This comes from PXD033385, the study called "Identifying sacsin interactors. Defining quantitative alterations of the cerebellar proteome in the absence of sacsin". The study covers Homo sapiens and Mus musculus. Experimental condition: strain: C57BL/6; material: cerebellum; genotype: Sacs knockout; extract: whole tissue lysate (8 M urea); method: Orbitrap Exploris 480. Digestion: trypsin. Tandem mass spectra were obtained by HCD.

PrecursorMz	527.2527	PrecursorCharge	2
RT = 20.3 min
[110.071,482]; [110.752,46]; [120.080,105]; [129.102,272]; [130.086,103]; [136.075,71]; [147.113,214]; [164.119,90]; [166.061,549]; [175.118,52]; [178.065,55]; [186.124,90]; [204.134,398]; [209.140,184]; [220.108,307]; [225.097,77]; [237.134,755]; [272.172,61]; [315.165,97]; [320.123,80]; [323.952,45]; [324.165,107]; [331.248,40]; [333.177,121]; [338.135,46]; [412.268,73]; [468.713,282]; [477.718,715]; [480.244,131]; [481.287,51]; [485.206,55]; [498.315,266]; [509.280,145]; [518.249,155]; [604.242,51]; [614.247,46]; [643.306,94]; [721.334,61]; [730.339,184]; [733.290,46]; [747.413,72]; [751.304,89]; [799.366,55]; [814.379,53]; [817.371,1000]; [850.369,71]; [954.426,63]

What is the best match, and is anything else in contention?
VHSSYFEGK (99%)

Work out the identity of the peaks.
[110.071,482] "immonium H"; [110.752,46] "n/a"; [120.080,105] "immonium F"; [129.102,272] "y1-H2O"; [130.086,103] "y1-NH3"; [136.075,71] "immonium Y"; [147.113,214] "y1"; [164.119,90] "n/a"; [166.061,549] "n/a"; [175.118,52] "n/a"; [178.065,55] "n/a"; [186.124,90] "y2-H2O"; [204.134,398] "y2"; [209.140,184] "a2"; [220.108,307] "n/a"; [225.097,77] "internal HS"; [237.134,755] "b2"; [272.172,61] "n/a"; [315.165,97] "y3-H2O"; [320.123,80] "internal SSY-H2O"; [323.952,45] "n/a"; [324.165,107] "b3"; [331.248,40] "n/a"; [333.177,121] "y3"; [338.135,46] "internal SSY"; [412.268,73] "n/a"; [468.713,282] "y8-H2O 2+"; [477.718,715] "y8 2+"; [480.244,131] "y4"; [481.287,51] "n/a"; [485.206,55] "n/a"; [498.315,266] "n/a"; [509.280,145] "n/a"; [518.249,155] "p-H2O 2+"; [604.242,51] "n/a"; [614.247,46] "n/a"; [643.306,94] "y5"; [721.334,61] "b6"; [730.339,184] "y6"; [733.290,46] "n/a"; [747.413,72] "n/a"; [751.304,89] "n/a"; [799.366,55] "y7-H2O"; [814.379,53] "n/a"; [817.371,1000] "y7"; [850.369,71] "b7"; [954.426,63] "y8"

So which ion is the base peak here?
Ion: y7. m/z: 817.371. Corresponds to the last 7 residues (SSYFEGK), charge 1+.